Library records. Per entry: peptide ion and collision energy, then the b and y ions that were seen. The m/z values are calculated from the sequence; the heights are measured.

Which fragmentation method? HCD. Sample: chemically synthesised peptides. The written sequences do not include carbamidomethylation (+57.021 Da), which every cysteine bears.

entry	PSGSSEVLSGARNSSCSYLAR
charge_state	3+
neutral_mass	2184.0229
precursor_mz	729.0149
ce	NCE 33
       m/z  intensité attribution
    175.12        7.0         y1
    185.09        9.0         b2
    242.11        3.0         b3
    329.15        3.0         b4
    545.22        3.0         b6
    609.34        2.0         y5
    644.29        2.0         b7
    671.32        5.0      y12++
    714.84       13.0      y13++
    771.38       22.0      y14++
    820.91       19.0      y15++
    856.40        2.0         y7
    885.43       12.0      y16++
    928.95       19.0      y17++
    943.43        3.0         y8
    972.46       13.0        b11
   1000.98       58.0      y19++
   1044.49      100.0      y20++
   1057.47        3.0         y9
//

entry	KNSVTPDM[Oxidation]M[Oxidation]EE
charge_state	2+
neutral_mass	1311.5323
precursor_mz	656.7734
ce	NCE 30
       m/z  intensité attribution
    148.06        7.0         y1
    243.15        8.0         b2
    330.18        8.0         b3
    424.14       14.0         y3
    429.25       23.0         b4
    445.21        6.0       b8++
    518.73        5.0       b9++
    530.29       74.0         b5
    571.17        7.0         y4
    742.37       13.0         b7
    783.25      100.0         y6
    884.30       32.0         y7
    889.41       17.0         b8
   1036.44        9.0         b9
//

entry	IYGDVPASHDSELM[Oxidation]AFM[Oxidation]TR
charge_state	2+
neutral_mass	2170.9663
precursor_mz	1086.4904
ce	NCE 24
       m/z  intensité attribution
    175.12        3.0         y1
    276.17        3.0         y2
    277.15        4.0         b2
    449.20       13.0         b4
    548.27       14.0         b5
    570.27        5.0         y4
    641.31        4.0         y5
    645.32        2.0         b6
    788.34        3.0         y6
    803.39        2.0         b8
    812.86       77.0      y14++
    862.39       44.0      y15++
    901.43        3.0         y7
    940.45        6.0         b9
    948.42       15.0      y17++
    948.91       21.0      b17++
   1029.95        6.0      y18++
   1030.47        7.0         y8
   1055.48      100.0        b10
   1117.50        5.0         y9
   1232.53       10.0        y10
   1271.55        4.0        b12
   1369.59        8.0        y11
   1456.62        7.0        y12
   1624.71       30.0        y14
   1749.78        3.0        b16
//

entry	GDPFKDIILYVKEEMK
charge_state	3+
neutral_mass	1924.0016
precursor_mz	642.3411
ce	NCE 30
       m/z  intensité attribution
    147.11       10.0         y1
    173.06       10.0         b2
    270.11        3.0         b3
    382.20       17.0       y6++
    387.20        4.0       b7++
    443.74        6.0       b8++
    463.74       26.0       y7++
    500.28        9.0       b9++
    520.28       20.0       y8++
    576.82        4.0       y9++
    581.81        5.0      b10++
    633.36        8.0      y10++
    660.30       14.0         b6
    664.33       69.0         y5
    690.88        9.0      y11++
    754.92       22.0      y12++
    763.40       85.0         y6
    773.38       75.0         b7
    876.98       24.0      y14++
    886.47       83.0         b8
    926.47      100.0         y7
    999.55       49.0         b9
   1039.55       41.0         y8
   1152.63        5.0         y9
   1162.61       11.0        b10
   1380.74        3.0        y11
//

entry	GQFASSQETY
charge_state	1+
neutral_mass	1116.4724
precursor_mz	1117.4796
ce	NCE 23
       m/z  intensité attribution
    182.08        1.0         y1
    186.09        4.0         b2
    283.13        3.0         y2
    333.16       10.0         b3
    404.19       15.0         b4
    412.17        5.0         y3
    491.22       21.0         b5
    540.23       26.0         y4
    578.26       16.0         b6
    627.26       24.0         y5
    706.32       44.0         b7
    714.29       31.0         y6
    785.33       23.0         y7
    835.36      100.0         b8
    932.40       41.0         y8
    936.41       92.0         b9
   1060.46        2.0         y9
//

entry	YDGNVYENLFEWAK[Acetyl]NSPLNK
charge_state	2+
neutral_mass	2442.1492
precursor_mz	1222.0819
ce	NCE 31
       m/z  intensité attribution
    147.11        3.0         y1
    261.16       34.0         y2
    279.10       22.0         b2
    336.12       10.0         b3
    374.24        7.0         y3
    450.16       42.0         b4
    471.29      100.0         y4
    549.23       45.0         b5
    558.32       47.0         y5
    672.37       47.0         y6
    712.29        9.0         b6
    841.34        7.0         b7
    842.47       52.0         y7
    913.51       55.0         y8
    955.38        5.0         b8
   1068.46       13.0         b9
   1099.59       52.0         y9
   1215.53        2.0        b10
   1228.63       37.0        y10
   1375.70       46.0        y11
   1488.78       14.0        y12
   1601.69        2.0        b13
   1602.83       14.0        y13
   1731.87        9.0        y14
   1894.93       12.0        y15
//

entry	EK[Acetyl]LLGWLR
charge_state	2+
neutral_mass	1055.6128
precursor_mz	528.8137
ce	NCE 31
       m/z  intensité attribution
    175.12       11.0         y1
    288.20       13.0         y2
    300.16       27.0         b2
    413.24       11.0         b3
    464.29        2.0       y7++
    474.28       11.0         y3
    531.30      100.0         y4
    644.39       88.0         y5
    757.47       99.0         y6
    927.58        2.0         y7
//

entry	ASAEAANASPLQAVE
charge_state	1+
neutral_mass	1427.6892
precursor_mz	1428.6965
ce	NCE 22
       m/z  intensité attribution
    446.22        2.0         y4
    501.23        2.0         b6
    615.27        4.0         b7
    656.36      100.0         y6
    686.31       10.0         b8
    743.39       37.0         y7
    773.34       28.0         b9
    814.43       10.0         y8
    870.40        2.0        b10
    928.47       14.0         y9
    983.48       14.0        b11
    999.51        9.0        y10
   1070.55        6.0        y11
   1111.54       31.0        b12
   1182.57       41.0        b13
   1199.59        3.0        y12
   1270.63        2.0        y13
   1281.64       49.0        b14
//

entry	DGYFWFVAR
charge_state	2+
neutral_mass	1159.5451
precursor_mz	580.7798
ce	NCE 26
       m/z  intensité attribution
    173.06        3.0         b2
    175.12        5.0         y1
    246.16       11.0         y2
    336.12       51.0         b3
    339.69        2.0       y5++
    345.22       14.0         y3
    413.22        6.0       y6++
    483.19       10.0         b4
    492.29       58.0         y4
    494.76        2.0       y7++
    669.27        5.0         b5
    678.37      100.0         y5
    816.34        2.0         b6
    825.44       91.0         y6
    988.50        4.0         y7
//

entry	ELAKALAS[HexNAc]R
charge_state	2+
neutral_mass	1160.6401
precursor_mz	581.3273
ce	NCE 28
       m/z  intensité attribution
    175.12        5.0         y1
    243.13       32.0         b2
    314.17       14.0         b3
    424.75       28.0       y6++
    442.27        8.0         b4
    460.26       31.0       y7++
    465.23        9.0         y2
    513.30       17.0         b5
    516.81        9.0       y8++
    536.27       27.0         y3
    626.39        7.0         b6
    649.35       44.0         y4
    720.39      100.0         y5
    848.48       37.0         y6
    919.52       39.0         y7
//

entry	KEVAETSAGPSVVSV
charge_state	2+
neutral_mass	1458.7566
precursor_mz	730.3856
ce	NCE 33
       m/z  intensité attribution
    118.09       15.0         y1
    205.12      100.0         y2
    258.14        6.0         b2
    304.19       14.0         y3
    357.21       15.0         b3
    403.26        1.0         y4
    408.71        2.0       b8++
    428.25       12.0         b4
    437.22        7.0       b9++
    485.75        6.0      b10++
    529.26       10.0      b11++
    557.29       28.0         b5
    578.80        4.0      b12++
    587.34        3.0         y6
    628.33        3.0      b13++
    644.36        3.0         y7
    658.34       16.0         b6
    671.85        3.0      b14++
    745.37       14.0         b7
    816.41       38.0         b8
    873.43       48.0         b9
   1057.52       27.0        b11
   1156.58       29.0        b12
   1255.65        9.0        b13
//